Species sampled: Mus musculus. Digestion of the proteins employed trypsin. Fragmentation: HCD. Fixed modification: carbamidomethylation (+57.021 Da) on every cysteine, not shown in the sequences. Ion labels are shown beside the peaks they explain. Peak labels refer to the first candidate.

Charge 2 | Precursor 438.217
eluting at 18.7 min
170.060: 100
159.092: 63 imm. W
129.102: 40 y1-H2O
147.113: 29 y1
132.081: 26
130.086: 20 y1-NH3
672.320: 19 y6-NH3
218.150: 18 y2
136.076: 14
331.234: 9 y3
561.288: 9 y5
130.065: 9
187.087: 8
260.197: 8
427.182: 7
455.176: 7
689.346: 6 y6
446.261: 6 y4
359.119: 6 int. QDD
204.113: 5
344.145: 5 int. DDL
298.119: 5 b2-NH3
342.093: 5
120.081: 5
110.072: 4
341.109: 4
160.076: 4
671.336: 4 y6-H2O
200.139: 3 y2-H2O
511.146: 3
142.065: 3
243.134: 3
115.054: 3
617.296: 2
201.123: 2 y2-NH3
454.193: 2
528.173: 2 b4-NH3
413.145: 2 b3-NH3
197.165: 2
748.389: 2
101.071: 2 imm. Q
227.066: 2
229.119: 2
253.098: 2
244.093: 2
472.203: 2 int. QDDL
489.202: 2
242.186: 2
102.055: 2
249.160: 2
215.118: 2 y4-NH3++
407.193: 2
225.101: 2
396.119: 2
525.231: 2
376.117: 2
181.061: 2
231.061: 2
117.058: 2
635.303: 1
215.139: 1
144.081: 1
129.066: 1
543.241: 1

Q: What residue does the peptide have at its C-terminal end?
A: K (lysine).

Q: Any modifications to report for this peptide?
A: No, none.

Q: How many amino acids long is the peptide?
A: The peptide has 7 residues.

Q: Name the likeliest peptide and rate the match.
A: WQDDLAK (confidence 99%)